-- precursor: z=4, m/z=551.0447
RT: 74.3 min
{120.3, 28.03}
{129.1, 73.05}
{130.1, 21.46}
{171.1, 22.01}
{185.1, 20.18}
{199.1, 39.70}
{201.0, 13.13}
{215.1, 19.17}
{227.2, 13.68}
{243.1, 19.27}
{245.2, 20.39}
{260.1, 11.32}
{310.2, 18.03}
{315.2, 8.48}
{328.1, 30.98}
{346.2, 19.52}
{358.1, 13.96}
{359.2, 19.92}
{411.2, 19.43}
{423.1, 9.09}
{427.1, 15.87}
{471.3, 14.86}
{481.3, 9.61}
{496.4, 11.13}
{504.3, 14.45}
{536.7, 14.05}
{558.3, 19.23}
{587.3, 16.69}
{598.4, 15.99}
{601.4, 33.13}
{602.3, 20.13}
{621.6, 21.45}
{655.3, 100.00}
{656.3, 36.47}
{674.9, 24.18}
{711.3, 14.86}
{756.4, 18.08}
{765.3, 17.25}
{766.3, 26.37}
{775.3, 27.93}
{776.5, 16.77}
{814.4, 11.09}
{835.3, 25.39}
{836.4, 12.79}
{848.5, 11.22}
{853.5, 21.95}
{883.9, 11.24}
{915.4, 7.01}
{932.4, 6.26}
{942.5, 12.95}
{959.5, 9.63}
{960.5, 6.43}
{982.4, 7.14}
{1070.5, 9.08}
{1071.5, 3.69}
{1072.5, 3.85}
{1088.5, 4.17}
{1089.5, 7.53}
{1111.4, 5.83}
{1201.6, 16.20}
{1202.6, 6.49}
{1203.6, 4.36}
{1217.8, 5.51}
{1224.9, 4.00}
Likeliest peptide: MKTKLN(+0.98)ELLEFPTPFTYK
Match probability: 90%
Could also be: none
PTMs: deamidation on N6; Formula: C104H161N21O29S; Calculated mass: 2200.1490 Da; Precursor mass error: +0.3 ppm; Bonds covered: 12 of 17
Explained peaks:
y(5)	655.3
y(1)-18	129.1
y(5)+i	656.3
b(10)^2	601.4
y(5)^2	328.1
b(11)^2	674.9
y(7)	853.5
b(4)^2	245.2
b(6)^2	359.2
y(3)	411.2
b(2)-17	243.1
y(4)	558.3
y(6)	756.4
y(2)	310.2
b(10)	1201.6
b(4)-18	471.3
b(9)^2	536.7
b(8)-17	942.5
b(2)	260.1
b(8)	959.5
y(8)-18	982.4
b(10)+i	1202.6
b(8)+i	960.5
b(9)	1072.5

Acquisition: The peptides result from digestion with trypsin. Measured on Orbitrap Fusion (HCD). Expect fragment mass errors of up to 0.5 m/z.